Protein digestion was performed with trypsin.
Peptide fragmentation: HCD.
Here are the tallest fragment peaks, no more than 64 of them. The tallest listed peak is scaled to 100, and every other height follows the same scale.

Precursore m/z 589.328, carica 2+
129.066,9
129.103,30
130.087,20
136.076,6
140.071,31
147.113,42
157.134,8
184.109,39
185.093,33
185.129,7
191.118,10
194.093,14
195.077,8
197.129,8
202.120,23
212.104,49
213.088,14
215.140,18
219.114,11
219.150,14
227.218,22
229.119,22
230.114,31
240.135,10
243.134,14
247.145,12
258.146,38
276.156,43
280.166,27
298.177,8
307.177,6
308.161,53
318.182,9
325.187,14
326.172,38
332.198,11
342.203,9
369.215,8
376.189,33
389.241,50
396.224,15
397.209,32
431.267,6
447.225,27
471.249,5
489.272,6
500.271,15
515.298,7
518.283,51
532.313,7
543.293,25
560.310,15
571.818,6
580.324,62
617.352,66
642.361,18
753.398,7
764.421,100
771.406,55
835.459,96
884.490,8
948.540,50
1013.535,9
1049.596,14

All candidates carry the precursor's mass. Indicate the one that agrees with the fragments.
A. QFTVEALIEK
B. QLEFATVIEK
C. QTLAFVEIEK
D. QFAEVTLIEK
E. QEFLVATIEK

Result: C, QTLAFVEIEK.

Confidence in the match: 99%
Marked peaks: y(1) at 147.113, y(2) at 276.156, y(3) at 389.241, y(4) at 518.283, y(5) at 617.352, y(6) at 764.421, y(7) at 835.459, y(8) at 948.540, y(9) at 1049.596, b(2) at 230.114, y(1)-H2O at 129.103, y(1)-NH3 at 130.087, y(2)-H2O at 258.146, y(4)-H2O at 500.271, b(2)-H2O at 212.104, b(2)-NH3 at 213.088, b(3)-H2O at 325.187, b(3)-NH3 at 326.172, b(4)-H2O at 396.224, b(4)-NH3 at 397.209, b(5)-H2O at 543.293, b(6)-H2O at 642.361, b(7)-H2O at 771.406, b(8)-H2O at 884.490, b(9)-H2O at 1013.535, a(2) at 202.120, parent-H2O^2 at 580.324, internal-LA-CO at 157.134, internal-LA at 185.129, internal-AF-CO at 191.118, internal-TL-H2O at 197.129, internal-TL at 215.140, internal-AF at 219.114, internal-FV-CO at 219.150, internal-VE at 229.119, internal-EI at 243.134, internal-FV at 247.145, internal-AFV at 318.182, internal-LAF at 332.198, internal-VEI at 342.203, internal-FVE at 376.189, internal-LAFV at 431.267, internal-AFVE at 447.225, internal-VEIE at 471.249, internal-FVEI at 489.272